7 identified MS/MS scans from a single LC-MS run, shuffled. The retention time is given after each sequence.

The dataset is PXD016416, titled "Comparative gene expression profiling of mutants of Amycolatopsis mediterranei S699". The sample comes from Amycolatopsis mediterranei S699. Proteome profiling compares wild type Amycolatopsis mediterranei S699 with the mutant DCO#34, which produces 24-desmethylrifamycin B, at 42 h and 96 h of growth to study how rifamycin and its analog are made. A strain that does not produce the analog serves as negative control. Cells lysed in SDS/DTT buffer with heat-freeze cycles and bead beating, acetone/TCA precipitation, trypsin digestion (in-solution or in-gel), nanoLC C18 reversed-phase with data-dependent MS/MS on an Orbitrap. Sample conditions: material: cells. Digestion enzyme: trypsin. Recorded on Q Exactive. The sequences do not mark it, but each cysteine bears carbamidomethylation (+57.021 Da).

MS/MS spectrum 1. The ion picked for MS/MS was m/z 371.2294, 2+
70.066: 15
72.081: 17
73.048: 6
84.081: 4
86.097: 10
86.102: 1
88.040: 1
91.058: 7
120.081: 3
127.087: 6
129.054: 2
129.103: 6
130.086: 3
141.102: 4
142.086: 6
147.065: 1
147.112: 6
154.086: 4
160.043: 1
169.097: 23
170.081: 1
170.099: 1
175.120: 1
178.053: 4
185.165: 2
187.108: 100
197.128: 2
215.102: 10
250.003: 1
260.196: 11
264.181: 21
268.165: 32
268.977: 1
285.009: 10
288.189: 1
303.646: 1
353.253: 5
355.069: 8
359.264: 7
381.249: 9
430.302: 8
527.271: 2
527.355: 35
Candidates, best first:
* DVPAVIK (confident)
Marked peaks: 70.066 [immonium P], 72.081 [immonium V], 84.081 [immonium K-NH3], 86.097 [immonium L/I], 88.040 [a(1)+], 129.103 [y(1)-H2O+], 130.086 [y(1)-NH3+], 141.102 [int(PA-CO)], 147.112 [y(1)+], 169.097 [int(PA)], 170.099 [int(PA) isotope], 187.108 [a(2)+], 197.128 [int(VP)], 215.102 [b(2)+], 260.196 [y(2)+], 264.181 [y(5)++], 268.165 [int(VPA)], 359.264 [y(3)+], 381.249 [int(PAVI)], 430.302 [y(4)+], 527.355 [y(5)+]
Recorded at 31.7 min

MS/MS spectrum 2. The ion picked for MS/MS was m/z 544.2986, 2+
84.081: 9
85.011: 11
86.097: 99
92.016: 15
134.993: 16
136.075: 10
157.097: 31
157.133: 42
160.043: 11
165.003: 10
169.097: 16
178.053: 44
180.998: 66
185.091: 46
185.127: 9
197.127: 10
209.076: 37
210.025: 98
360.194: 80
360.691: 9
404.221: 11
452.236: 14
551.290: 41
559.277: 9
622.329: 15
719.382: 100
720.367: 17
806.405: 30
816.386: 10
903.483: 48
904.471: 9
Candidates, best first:
* ALPSPAFATGR (confident)
Marked peaks: 86.097 [immonium L/I], 157.097 [int(PS-CO)], 157.133 [a(2)+], 169.097 [int(PA)], 185.091 [int(PS)], 185.127 [b(2)+], 360.194 [y(7)++], 404.221 [y(4)+], 452.236 [y(9)++], 551.290 [y(5)+], 622.329 [y(6)+], 719.382 [y(7)+], 806.405 [y(8)+]
Recorded at 37.1 min

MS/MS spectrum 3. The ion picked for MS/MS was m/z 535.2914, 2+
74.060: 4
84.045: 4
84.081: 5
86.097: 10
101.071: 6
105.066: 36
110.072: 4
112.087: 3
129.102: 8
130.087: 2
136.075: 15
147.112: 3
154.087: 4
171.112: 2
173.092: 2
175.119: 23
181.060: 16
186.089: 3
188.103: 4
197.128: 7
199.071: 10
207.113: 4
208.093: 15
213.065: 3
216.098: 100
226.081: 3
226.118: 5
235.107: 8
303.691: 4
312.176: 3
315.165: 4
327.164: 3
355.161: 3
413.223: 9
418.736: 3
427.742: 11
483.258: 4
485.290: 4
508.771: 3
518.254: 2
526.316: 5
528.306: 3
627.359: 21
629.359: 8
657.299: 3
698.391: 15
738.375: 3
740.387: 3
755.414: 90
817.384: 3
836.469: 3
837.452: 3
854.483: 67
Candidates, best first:
* SQVGATITHR (confident)
Marked peaks: 74.060 [immonium T], 84.045 [immonium Q-NH3], 86.097 [immonium L/I], 101.071 [immonium Q], 110.072 [immonium H], 112.087 [immonium R-NH3], 173.092 [int(AT)], 175.119 [y(1)+], 188.103 [a(2)+], 199.071 [b(2)-NH3+], 216.098 [b(2)+], 312.176 [y(2)+], 315.165 [b(3)+], 355.161 [b(4)-NH3+], 413.223 [y(3)+], 418.736 [y(8)-H2O++], 427.742 [y(8)++], 483.258 [y(9)-NH3++], 526.316 [y(4)+], 627.359 [y(5)+], 698.391 [y(6)+], 740.387 [b(8)-H2O+], 755.414 [y(7)+], 836.469 [y(8)-H2O+], 837.452 [y(8)-NH3+], 854.483 [y(8)+]
Recorded at 24.1 min

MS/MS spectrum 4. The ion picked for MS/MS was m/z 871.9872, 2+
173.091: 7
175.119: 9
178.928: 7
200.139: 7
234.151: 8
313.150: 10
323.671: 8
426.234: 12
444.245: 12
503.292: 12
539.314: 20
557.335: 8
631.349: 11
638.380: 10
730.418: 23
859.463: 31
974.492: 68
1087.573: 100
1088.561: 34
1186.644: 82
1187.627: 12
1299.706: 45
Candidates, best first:
* ATGTLLVLDEVQTGLGR (confident)
Marked peaks: 173.091 [b(2)+], 175.119 [y(1)+], 313.150 [b(4)-H2O+], 426.234 [b(5)-H2O+], 444.245 [b(5)+], 503.292 [y(5)+], 539.314 [b(6)-H2O+], 557.335 [b(6)+], 631.349 [y(6)+], 638.380 [b(7)-H2O+], 730.418 [y(7)+], 859.463 [y(8)+], 974.492 [y(9)+], 1087.573 [y(10)+], 1186.644 [y(11)+]
Recorded at 52.5 min

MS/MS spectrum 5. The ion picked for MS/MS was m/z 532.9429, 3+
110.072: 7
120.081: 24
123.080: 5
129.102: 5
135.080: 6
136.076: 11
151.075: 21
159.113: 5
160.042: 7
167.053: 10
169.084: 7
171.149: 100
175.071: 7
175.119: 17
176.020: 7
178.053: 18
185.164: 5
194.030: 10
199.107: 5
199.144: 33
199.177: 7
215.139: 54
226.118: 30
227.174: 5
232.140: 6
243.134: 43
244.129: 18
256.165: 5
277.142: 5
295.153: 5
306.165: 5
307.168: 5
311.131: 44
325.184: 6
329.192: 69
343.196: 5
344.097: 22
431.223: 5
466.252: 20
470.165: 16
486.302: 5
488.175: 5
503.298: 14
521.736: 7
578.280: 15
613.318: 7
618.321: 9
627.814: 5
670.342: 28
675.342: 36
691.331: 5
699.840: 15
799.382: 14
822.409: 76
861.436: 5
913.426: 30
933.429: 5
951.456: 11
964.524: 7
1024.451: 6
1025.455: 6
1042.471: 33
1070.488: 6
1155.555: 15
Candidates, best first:
* VVGSVLENEGFHPGR (confident)
Marked peaks: 110.072 [immonium H], 120.081 [immonium F], 171.149 [a(2)+], 175.119 [y(1)+], 199.144 [b(2)+], 226.118 [int(VGS-H2O)], 232.140 [y(2)+], 244.129 [int(VGS)], 256.165 [b(3)+], 325.184 [b(4)-H2O+], 329.192 [y(3)+], 343.196 [b(4)+], 466.252 [y(4)+], 521.736 [y(9)++], 578.280 [y(10)++], 613.318 [y(5)+], 627.814 [y(11)++], 670.342 [y(6)+], 691.331 [y(13)-NH3++], 699.840 [y(13)++], 799.382 [y(7)+], 913.426 [y(8)+], 1024.451 [y(9)-H2O+], 1025.455 [y(9)-H2O+ isotope], 1042.471 [y(9)+], 1155.555 [y(10)+]
Likely interfering peptide: LEFGDNTLR, 2+, precursor 532.77. Ions: 243.134 [b(2)+], 618.321 [y(5)+], 675.342 [y(6)+], 822.409 [y(7)+], 951.456 [y(8)+]
Recorded at 38.0 min

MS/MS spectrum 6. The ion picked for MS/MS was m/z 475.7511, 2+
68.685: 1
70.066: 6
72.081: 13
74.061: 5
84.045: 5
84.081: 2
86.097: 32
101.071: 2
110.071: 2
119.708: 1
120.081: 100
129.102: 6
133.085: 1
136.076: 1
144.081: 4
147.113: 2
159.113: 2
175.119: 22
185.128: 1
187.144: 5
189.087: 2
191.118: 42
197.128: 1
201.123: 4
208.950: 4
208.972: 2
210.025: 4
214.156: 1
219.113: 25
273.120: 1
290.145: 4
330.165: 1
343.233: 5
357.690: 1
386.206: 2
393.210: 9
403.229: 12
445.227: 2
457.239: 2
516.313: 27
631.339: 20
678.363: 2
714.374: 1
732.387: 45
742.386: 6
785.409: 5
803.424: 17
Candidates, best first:
* FATDLLDR (confident)
Marked peaks: 74.061 [immonium T], 86.097 [immonium L/I], 120.081 [immonium F], 175.119 [y(1)+], 191.118 [a(2)+], 219.113 [b(2)+], 273.120 [y(2)-NH3+], 290.145 [y(2)+], 330.165 [int(TDL)], 357.690 [y(6)-H2O++], 386.206 [y(3)-NH3+], 393.210 [y(7)-H2O++], 403.229 [y(3)+], 516.313 [y(4)+], 631.339 [y(5)+], 714.374 [y(6)-H2O+], 732.387 [y(6)+], 785.409 [y(7)-H2O+], 803.424 [y(7)+]
Recorded at 40.1 min

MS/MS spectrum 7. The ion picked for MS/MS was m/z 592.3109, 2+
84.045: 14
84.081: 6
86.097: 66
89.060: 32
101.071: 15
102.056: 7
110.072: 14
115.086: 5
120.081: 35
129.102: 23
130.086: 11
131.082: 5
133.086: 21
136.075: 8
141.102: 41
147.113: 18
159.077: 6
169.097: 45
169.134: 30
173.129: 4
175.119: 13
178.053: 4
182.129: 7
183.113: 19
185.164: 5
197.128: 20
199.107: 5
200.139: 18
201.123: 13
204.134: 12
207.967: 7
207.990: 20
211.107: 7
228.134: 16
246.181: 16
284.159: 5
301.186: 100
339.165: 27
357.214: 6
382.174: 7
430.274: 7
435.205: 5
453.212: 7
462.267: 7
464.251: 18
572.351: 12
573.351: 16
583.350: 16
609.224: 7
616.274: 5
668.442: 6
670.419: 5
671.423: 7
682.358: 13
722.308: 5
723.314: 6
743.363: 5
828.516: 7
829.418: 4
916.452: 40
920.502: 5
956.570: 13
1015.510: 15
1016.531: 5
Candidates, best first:
* APVSFFAYPGK (confident)
Marked peaks: 84.081 [immonium K-NH3], 120.081 [immonium F], 129.102 [y(1)-H2O+], 130.086 [y(1)-NH3+], 136.075 [immonium Y], 141.102 [a(2)+], 147.113 [y(1)+], 169.097 [b(2)+], 204.134 [y(2)+], 284.159 [y(3)-NH3+], 301.186 [y(3)+], 382.174 [int(SFF)], 453.212 [int(SFFA)], 464.251 [y(4)+], 682.358 [y(6)+], 829.418 [y(7)+], 916.452 [y(8)+], 1015.510 [y(9)+]
Recorded at 44.8 min